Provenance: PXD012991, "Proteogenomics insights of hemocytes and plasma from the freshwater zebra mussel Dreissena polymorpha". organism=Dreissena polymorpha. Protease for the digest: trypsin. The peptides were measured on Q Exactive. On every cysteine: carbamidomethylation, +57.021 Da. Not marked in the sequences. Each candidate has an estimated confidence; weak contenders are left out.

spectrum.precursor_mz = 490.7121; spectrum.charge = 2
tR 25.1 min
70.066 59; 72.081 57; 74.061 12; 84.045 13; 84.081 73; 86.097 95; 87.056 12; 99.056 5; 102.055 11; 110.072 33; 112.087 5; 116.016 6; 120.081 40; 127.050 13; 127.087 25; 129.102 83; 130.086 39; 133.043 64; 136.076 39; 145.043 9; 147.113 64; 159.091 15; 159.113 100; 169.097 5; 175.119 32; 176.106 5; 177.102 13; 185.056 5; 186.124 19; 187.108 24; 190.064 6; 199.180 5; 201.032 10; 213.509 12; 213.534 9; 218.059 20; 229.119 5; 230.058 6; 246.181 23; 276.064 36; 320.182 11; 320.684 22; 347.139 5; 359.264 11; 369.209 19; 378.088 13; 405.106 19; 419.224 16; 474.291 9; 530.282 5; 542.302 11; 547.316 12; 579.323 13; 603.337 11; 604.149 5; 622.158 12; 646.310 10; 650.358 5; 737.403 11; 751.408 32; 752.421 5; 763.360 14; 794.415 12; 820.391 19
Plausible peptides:
- CGCEDIVK [0.99]
PTMs: only the fixed ones
Molecular formula: C38H65N11O15S2
Precursor mass error: -0.7 ppm
Intensity explained: 47%
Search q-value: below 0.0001
Species: Dreissena polymorpha
Interpreted peaks:
  147.113 y1
  246.181 y2
  359.264 y3
  474.291 y4
  603.337 y5
  763.360 y6
  820.391 y7
  218.059 b2
  378.088 b3
  622.158 b5
  129.102 y1-18
  130.086 y1-17
  604.149 b5-18
  133.043 a1
  190.064 a2
  405.106 int. CED
  72.081 imm(V)
  84.045 imm(E-18)
  84.081 imm(K-17)
  86.097 imm(L/I)
  102.055 imm(E)